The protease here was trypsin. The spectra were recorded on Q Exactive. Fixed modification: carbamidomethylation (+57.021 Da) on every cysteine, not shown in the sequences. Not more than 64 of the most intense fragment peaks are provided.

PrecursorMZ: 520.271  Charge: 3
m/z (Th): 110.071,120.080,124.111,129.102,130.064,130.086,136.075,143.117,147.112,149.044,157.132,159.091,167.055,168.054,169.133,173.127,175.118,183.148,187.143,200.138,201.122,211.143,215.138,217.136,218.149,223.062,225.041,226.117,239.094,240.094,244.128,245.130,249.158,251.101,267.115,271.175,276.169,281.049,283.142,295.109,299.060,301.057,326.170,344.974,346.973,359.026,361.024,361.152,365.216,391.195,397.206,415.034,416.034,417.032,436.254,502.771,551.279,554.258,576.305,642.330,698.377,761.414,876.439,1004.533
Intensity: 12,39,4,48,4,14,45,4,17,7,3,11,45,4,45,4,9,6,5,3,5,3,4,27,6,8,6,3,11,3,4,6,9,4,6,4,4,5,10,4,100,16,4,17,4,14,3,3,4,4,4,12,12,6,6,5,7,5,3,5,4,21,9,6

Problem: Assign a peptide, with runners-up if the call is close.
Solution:
- LMYFKDPLDAFAK [firm]

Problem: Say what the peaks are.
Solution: imm F 120.080 | y1-H2O 129.102 | y1-NH3 130.086 | imm Y 136.075 | y1 147.112 | y2-H2O 200.138 | y2-NH3 201.122 | a2 217.136 | y2 218.149 | b2 245.130 | DPL internal 326.170 | y3 365.216 | FKD internal 391.195 | PLDA internal 397.206 | y4 436.254 | y9++ 502.771 | y5 551.279 | YFKD internal 554.258 | y10++ 576.305 | y7 761.414 | y8 876.439 | y9 1004.533

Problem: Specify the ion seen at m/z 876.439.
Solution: Peak m/z 876.439 -> y8: the last 8 residues (DPLDAFAK), charge 1+.

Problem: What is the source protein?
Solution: ArfGAP with dual PH domains 1 (zgc:92360, A0A671U9X5), residues 289 to 301.

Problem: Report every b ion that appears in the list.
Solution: b2.